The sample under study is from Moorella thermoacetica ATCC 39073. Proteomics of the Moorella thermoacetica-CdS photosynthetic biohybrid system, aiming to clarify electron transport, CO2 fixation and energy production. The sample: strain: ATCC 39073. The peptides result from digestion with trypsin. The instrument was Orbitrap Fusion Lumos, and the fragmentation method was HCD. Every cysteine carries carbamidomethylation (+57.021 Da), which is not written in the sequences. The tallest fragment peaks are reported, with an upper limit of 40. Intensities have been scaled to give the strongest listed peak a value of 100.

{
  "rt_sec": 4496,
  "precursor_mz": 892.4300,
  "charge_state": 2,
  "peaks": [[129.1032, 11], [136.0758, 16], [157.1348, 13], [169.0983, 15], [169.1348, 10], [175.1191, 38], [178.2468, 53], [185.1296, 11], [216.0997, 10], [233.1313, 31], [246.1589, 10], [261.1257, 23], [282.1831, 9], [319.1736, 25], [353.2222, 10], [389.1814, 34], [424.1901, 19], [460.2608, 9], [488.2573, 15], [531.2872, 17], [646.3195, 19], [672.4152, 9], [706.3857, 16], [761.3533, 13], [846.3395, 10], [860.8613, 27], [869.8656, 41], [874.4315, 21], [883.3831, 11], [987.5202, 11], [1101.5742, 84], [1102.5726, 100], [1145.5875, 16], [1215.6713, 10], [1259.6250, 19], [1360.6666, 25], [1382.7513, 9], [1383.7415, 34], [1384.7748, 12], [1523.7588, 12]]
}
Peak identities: [(136.0758, "Imm-Y"), (175.1191, "y1"), (233.1313, "a2"), (261.1257, "b2"), (424.1901, "b3"), (531.2872, "y5"), (646.3195, "y6"), (761.3533, "y7"), (874.4315, "y8"), (987.5202, "y9"), (1145.5875, "y11"), (1259.6250, "y12"), (1360.6666, "y13"), (1523.7588, "y14")]
Possible peptides: {"M(ox)LYTNGTLIDDAVADR": "very strong"}
Modified residues: oxidation on M1; Theoretical neutral mass: 1782.8458 Da; Matched intensity: 32%; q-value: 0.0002; Cleavage: one end was not made by the enzyme; Order not shown by the fragments: M1-L2, G6-T7, A12-D15